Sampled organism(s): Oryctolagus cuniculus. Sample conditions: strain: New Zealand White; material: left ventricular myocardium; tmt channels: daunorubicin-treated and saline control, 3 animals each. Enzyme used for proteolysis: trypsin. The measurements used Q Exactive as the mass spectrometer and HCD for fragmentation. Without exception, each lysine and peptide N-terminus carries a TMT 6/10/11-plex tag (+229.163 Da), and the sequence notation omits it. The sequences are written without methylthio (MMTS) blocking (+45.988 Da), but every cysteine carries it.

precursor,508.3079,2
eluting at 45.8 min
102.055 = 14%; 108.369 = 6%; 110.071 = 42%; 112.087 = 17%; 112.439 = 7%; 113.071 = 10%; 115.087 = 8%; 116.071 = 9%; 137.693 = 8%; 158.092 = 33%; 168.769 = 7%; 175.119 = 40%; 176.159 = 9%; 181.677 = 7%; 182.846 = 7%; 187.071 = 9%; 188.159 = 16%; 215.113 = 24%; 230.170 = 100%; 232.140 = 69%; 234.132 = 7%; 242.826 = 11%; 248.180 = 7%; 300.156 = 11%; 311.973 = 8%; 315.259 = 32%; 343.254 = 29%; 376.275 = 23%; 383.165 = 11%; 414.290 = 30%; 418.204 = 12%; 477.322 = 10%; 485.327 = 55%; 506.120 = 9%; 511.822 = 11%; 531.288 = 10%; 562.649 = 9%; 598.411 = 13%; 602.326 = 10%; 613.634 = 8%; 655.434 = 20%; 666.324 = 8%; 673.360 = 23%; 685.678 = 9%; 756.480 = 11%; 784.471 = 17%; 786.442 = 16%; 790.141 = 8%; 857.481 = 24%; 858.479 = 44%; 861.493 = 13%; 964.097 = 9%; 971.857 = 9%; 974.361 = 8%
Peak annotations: 175.119 [y1], 232.140 [y2], 418.204 [y4], 531.288 [y5], 602.326 [y6], 673.360 [y7], 343.254 [b1], 414.290 [b2], 485.327 [b3], 598.411 [b4], 655.434 [b5], 784.471 [b6], 158.092 [y1-NH3], 215.113 [y2-NH3], 315.259 [a1], 756.480 [a6], 187.071 [internal-GE], 300.156 [internal-LGE], 102.055 [immonium E], 112.087 [immonium R-NH3], 230.170 [tag ion]
Putative peptide: LAALGEGR [0.99]
PTMs: only the fixed ones | Molecular formula: C41[13C]4H79N12[15N]O13 | Monoisotopic mass: 1014.6025 Da | Mass error: -1.2 ppm | Matched intensity: 59% | Backbone bonds with an ion: 7 of 7 | From protein: Cardiomyopathy associated 5 (CMYA5, A0A5F9D171) | Residues: 2150-2157 | Species: Oryctolagus cuniculus | Stretches of unproven order: none